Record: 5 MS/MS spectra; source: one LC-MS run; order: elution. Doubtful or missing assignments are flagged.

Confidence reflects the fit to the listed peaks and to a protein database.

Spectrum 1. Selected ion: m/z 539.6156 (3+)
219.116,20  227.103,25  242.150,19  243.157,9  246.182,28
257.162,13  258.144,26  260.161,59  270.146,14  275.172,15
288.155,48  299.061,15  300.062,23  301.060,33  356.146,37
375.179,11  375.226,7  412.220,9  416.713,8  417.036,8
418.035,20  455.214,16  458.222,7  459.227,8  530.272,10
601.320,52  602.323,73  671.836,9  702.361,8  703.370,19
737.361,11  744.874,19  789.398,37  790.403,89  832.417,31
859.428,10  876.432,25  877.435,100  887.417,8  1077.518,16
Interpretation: KPEGKPDQK[Lactyl]FDQK - 0.35; alternatively other - 0.65
Measured neutral mass: 1615.825 Da
What each peak is: y2-H2O = 257.162; y2-NH3 = 258.144; y2 = 275.172; b4 = 412.220; b11 2+ = 671.836; y12 2+ = 744.874; y8 = 1077.518

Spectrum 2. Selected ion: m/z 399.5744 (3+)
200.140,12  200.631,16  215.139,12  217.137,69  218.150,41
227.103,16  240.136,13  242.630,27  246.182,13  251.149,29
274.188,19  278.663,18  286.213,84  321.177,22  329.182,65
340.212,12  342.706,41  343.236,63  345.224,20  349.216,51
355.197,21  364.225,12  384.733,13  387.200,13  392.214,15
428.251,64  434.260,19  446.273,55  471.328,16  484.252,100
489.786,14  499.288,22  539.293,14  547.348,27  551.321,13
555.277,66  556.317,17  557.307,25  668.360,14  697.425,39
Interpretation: K[Lactyl]QVAPEKPVK at M+1 - 0.90
Matched intensity: 33%
Cleavages seen: 6 of 9
Protein: Activated RNA polymerase II transcriptional coactivator p15 (SUB1, P53999)
Measured neutral mass: 1195.701 Da (M+1 peak)
What each peak is: y2 = 246.182; b2 = 329.182; y6-H2O 2+ = 340.212; y3 = 343.236; y6 2+ = 349.216; internal PEK = 355.197; y7 2+ = 384.733; b3 = 428.251; y4 = 471.328; y9-NH3 2+ = 489.786; b4 = 499.288; internal PEKPV = 551.321; y6 = 697.425

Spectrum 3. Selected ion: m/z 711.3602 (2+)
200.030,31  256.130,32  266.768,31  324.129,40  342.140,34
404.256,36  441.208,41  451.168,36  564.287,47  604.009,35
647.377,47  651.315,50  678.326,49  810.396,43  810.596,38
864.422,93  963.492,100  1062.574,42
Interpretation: ANSSVVSVNC[Carbamidomethyl]K[Lactyl]GK - 0.85; alternatively other - 0.15
Error: +5.5 ppm
Matched intensity: 54%
Cleavages seen: 6 of 12
Protein: Protein O-GlcNAcase (OGA, O60502)
Measured neutral mass: 1420.706 Da
What each peak is: b4-H2O = 342.140; y3 = 404.256; b5-H2O = 441.208; y4 = 564.287; y5 = 678.326; y7 = 864.422; y8 = 963.492; y9 = 1062.574

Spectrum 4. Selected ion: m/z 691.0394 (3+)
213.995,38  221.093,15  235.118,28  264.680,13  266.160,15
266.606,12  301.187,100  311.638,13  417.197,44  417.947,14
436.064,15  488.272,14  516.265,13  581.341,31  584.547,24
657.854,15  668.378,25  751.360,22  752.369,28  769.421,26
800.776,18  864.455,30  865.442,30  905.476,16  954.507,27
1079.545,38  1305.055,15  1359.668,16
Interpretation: YGLIYHASLVGQTSPK[Lactyl]HK - 0.40; alternatively other - 0.60
Measured neutral mass: 2070.096 Da
What each peak is: b2 = 221.093; y2-H2O = 266.160; y4 = 581.341; y5 = 668.378; y6 = 769.421; y8 = 954.507

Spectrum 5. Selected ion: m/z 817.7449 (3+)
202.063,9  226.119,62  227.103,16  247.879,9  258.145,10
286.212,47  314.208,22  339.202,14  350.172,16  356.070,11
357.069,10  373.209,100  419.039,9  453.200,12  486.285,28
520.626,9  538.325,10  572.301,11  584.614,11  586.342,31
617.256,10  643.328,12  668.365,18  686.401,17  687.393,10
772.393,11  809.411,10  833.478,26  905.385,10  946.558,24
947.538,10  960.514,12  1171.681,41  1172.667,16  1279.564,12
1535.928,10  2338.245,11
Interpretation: K[Lactyl]IEEAM[Oxidation]DGSETPQLFTVLPEK at M+1 - 0.90
Matched intensity: 69%
Cleavages seen: 10 of 20
Protein: Splicing factor 3B subunit 2 (SF3B2, Q13435)
Measured neutral mass: 2450.213 Da (M+1 peak)
What each peak is: internal PQ = 226.119; internal PE = 227.103; y2-H2O = 258.145; a2 = 286.212; b2 = 314.208; internal PQL = 339.202; y3 = 373.209; b7 2+ = 453.200; y4 = 486.285; b4 = 572.301; y10 2+ = 586.342; b5 = 643.328; y6 = 686.401; y7 = 833.478; b7 = 905.385; y8 = 946.558; y10 = 1171.681

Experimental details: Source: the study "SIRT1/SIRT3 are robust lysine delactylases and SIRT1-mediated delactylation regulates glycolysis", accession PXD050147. Sample organism: Homo sapiens. The study asks whether the sirtuins SIRT1 and SIRT3 remove lysine lactylation (Kla) and which proteins they target. Proteins from wild-type, SIRT1 knockout and SIRT3 knockout HepG2 cells were digested, and lactylated or acetylated peptides were enriched with pan-specific antibodies and quantified. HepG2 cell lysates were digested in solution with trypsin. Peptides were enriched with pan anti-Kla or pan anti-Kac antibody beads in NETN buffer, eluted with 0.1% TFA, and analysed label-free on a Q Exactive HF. The sample: strain: HepG2; material: cells; health: hepatoblastoma; genotype: SIRT1 knockout; extract: lysine lactylation peptide enrichment (pan anti-Kla). The digesting enzyme was trypsin. How were the spectra acquired? On Q Exactive HF, using HCD.